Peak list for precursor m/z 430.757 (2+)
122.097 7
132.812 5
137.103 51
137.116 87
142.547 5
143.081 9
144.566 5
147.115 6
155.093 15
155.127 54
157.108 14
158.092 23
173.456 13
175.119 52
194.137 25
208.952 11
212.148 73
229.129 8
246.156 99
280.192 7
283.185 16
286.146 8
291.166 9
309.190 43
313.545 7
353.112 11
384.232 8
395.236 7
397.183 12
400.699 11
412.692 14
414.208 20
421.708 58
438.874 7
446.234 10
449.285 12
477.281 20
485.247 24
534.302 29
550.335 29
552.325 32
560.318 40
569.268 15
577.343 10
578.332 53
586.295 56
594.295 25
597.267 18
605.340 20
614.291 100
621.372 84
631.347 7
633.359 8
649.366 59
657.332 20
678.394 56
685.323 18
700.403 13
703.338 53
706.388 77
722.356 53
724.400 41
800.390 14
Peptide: AAR[Label:13C(6)15N(4)]PATAGK[Label:13C(6)15N(2)]
Match confidence: 0.99
Lower-ranked matches: none in contention
PTMs: a heavy SILAC label on R3 and a heavy SILAC label on K9
Elemental formula: C23[13C]12H63N7[15N]6O11
Bond coverage: 7 of 8
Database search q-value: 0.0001
Protein: Protein RCC2 (RCC2, Q9P258)
Matched peaks: 137.12 is y1-H2O; 143.08 is b2; 155.13 is y1; 194.14 is y2-H2O; 212.15 is y2; 283.19 is y3; 309.19 is b3; 384.23 is y4; 395.24 is y8++; 449.29 is a5; 477.28 is b5; 550.34 is a6; 552.33 is y6; 560.32 is b6-H2O; 578.33 is b6; 621.37 is a7; 631.35 is b7-H2O; 649.37 is b7; 678.39 is a8; 706.39 is b8

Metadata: This sample is of Homo sapiens origin. Sample conditions: strain: HEK293T; material: cells; extract: FLAG pull-down of PP7-tagged RNA. The protease used was trypsin. The peptide ions were fragmented by HCD; the mass spectrometer was Orbitrap Fusion.